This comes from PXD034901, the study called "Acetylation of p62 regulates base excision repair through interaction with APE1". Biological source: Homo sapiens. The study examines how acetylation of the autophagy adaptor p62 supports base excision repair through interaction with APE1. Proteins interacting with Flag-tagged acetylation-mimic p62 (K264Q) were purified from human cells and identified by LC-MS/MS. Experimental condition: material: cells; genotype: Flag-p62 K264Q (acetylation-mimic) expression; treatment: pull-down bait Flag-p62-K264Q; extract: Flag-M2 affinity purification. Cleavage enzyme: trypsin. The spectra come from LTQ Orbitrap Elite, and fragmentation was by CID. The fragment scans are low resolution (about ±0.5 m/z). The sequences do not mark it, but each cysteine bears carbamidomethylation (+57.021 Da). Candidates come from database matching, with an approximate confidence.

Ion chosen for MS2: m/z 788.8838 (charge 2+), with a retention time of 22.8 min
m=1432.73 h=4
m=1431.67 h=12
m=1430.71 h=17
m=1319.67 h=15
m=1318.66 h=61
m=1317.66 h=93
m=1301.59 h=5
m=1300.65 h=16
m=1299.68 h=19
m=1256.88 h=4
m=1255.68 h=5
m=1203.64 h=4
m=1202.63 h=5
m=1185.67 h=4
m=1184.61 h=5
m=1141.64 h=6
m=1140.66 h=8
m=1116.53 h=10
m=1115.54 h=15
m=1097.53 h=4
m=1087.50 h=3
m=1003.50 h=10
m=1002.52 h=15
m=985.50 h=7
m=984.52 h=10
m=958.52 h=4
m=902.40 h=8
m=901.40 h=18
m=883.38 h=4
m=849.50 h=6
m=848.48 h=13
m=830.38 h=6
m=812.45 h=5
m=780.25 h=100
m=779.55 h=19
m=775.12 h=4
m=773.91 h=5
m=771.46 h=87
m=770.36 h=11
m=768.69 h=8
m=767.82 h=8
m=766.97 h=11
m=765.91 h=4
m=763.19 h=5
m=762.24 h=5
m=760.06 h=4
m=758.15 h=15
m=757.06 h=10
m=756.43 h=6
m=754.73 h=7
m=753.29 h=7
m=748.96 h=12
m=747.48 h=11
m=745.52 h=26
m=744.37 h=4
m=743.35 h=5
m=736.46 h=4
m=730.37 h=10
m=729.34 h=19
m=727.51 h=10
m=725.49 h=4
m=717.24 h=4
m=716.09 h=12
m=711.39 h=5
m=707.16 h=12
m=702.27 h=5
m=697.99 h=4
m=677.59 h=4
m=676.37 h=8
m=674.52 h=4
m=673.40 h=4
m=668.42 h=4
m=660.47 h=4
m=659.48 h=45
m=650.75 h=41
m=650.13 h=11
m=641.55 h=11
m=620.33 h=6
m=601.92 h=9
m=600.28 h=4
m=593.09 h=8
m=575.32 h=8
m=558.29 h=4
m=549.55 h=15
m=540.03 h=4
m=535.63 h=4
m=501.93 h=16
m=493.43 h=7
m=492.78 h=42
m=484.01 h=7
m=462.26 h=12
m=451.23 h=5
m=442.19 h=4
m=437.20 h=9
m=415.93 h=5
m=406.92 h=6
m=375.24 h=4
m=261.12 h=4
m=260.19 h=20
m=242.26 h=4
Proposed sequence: (+27.99)-HRDYETATLSDIK
How sure: 70%
Could also be: none
Annotated peaks:
260.19 y(2)
375.24 y(3)
462.26 y(4)
575.32 y(5)
676.37 y(6)
747.48 y(7)
848.48 y(8)
1140.66 y(10)
1255.68 y(11)
437.20 b(3)
600.28 b(4)
729.34 b(5)
830.38 b(6)
901.40 b(7)
1002.52 b(8)
501.93 b(8)(2+)
1115.54 b(9)
1202.63 b(10)
601.92 b(10)(2+)
1317.66 b(11)
659.48 b(11)(2+)
1430.71 b(12)
716.09 b(12)(2+)
242.26 y(2)-18
711.39 b(5)-18
812.45 b(6)-18
883.38 b(7)-18
984.52 b(8)-18
492.78 b(8)-18(2+)
1097.53 b(9)-18
1184.61 b(10)-18
1299.68 b(11)-18
1087.50 a(9)
780.25 precursor-18(2+)
730.37 b(5) isotope
849.50 y(8) isotope
902.40 b(7) isotope
1003.50 b(8) isotope
1116.53 b(9) isotope
1141.64 y(10) isotope
1203.64 b(10) isotope
1256.88 y(11) isotope
1300.65 b(11)-18 isotope
1318.66 b(11) isotope
1431.67 b(12) isotope